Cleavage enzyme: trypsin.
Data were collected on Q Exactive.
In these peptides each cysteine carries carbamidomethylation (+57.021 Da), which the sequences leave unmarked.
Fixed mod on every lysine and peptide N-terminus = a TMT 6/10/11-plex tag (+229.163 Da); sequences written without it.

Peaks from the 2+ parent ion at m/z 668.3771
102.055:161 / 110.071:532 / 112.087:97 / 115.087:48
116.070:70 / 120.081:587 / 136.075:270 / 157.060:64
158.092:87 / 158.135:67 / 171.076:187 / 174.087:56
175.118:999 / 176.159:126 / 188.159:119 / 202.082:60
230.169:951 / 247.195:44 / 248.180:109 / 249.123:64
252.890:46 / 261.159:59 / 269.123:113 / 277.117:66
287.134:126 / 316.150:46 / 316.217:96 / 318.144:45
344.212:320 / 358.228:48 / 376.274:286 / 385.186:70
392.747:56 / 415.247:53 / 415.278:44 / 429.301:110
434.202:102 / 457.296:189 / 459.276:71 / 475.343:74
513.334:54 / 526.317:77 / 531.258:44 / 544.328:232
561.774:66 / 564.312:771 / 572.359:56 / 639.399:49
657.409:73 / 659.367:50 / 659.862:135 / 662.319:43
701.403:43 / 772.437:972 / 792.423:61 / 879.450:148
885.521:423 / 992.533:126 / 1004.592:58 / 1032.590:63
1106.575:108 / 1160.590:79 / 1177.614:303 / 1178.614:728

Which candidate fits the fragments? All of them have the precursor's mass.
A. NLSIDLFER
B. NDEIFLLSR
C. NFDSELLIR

Option A: NLSIDLFER. Totals of matched b and y ions: 12 for A, 3 for B and 3 for C.

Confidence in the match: confident
Assignments: y1 175.118 | b5 772.437 | whole tag 230.169 | y4 564.312 | immonium F 120.081 | b6 885.521 | b1 344.212 | b3 544.328 | b2 457.296 | immonium E 102.055 | y7 879.450 | parent-NH3 2+ 659.862 | y2-NH3 287.134 | y8 992.533 | a2 429.301 | y3-NH3 434.202 | immonium R-NH3 112.087 | a1 316.217 | y1-NH3 158.092 | b3-H2O 526.317 | b4 657.409 | int(FE) 277.117 | int(FE-CO) 249.123 | b7 1032.590 | y6 792.423 | int(LF) 261.159 | a7 1004.592 | parent-H2O 2+ 659.367 | b4-H2O 639.399 | int(SID) 316.150